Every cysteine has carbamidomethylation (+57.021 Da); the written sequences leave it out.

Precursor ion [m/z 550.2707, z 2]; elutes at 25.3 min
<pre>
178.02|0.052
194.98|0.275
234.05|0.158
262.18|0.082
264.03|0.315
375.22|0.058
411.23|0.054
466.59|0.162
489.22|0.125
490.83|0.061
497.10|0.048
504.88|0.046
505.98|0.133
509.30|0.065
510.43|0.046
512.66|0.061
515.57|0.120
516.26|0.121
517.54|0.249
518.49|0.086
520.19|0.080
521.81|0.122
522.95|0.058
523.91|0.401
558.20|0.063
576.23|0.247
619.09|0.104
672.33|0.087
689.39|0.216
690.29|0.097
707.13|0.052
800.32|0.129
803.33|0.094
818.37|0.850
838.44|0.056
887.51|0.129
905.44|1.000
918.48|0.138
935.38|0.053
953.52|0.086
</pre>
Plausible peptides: {"GHSELSNLDK": 0.99}
Precursor mass error: -3.4 ppm | Matched intensity: 63% | Neutral mass: 1098.527 Da
Peak assignments:
262.18,y2+
375.22,y3+
489.22,y4+
576.23,y5+
689.39,y6+
818.37,y7+
905.44,y8+
521.81,y9++
194.98,b2+
411.23,b4+
838.44,b8+
953.52,b9+
558.20,y5-H2O+
672.33,y6-NH3+
800.32,y7-H2O+
178.02,b2-NH3+
264.03,b3-H2O+
707.13,b7-H2O+
935.38,b9-H2O+
690.29,y6+ M+1

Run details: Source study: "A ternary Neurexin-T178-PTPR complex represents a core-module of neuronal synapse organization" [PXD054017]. The study's record names Mus musculus and Rattus norvegicus. Sample details: material: brain membrane fraction; treatment: affinity purification with anti-NRX1-3; method: Orbitrap Elite, CID top10. The sample was digested using trypsin. The data were collected using CID fragmentation. Fragment m/z values are accurate only to about 0.5.